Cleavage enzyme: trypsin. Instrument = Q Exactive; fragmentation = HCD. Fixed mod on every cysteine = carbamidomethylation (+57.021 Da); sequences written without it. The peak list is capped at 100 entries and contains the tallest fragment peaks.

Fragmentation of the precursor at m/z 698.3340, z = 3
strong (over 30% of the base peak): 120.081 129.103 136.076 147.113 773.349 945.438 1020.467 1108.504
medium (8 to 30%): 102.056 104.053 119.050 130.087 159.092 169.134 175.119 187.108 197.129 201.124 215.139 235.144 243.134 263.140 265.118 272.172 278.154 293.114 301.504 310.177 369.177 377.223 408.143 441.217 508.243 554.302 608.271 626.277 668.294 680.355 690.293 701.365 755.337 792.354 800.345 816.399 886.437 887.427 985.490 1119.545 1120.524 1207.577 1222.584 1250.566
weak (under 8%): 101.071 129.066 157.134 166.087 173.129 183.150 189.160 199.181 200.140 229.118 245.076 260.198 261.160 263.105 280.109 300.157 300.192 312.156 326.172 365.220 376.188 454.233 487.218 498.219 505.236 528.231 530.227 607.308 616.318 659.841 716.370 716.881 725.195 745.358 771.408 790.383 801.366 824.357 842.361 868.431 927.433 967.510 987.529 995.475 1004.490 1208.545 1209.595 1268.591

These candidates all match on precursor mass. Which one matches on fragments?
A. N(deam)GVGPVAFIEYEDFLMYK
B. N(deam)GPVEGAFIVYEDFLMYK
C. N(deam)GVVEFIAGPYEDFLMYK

The answer is B.

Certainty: 98%
Explained peaks:
101.071  GA-CO internal
102.056  immonium E
104.053  immonium M
120.081  immonium F
129.066  GA internal
129.103  y1-H2O
130.087  y1-NH3
136.076  immonium Y
147.113  y1
169.134  PV-CO internal
197.129  PV internal
201.124  VE-CO internal
229.118  VE internal
235.144  VY-CO internal
245.076  ED internal
261.160  FI internal
263.105  DF internal
263.140  VY internal
265.118  YE-CO internal
293.114  YE internal
310.177  y2
326.172  PVE internal
369.177  b4
376.188  DFL internal
408.143  YED internal
441.217  y3
454.233  PVEGA internal
498.219  b5
554.302  y4
608.271  b7-H2O
626.277  b7
701.365  y5
755.337  b8-H2O
773.349  b8
816.399  y6
868.431  b9-H2O
886.437  b9
927.433  y7-H2O
945.438  y7
985.490  b10
1108.504  y8
1207.577  y9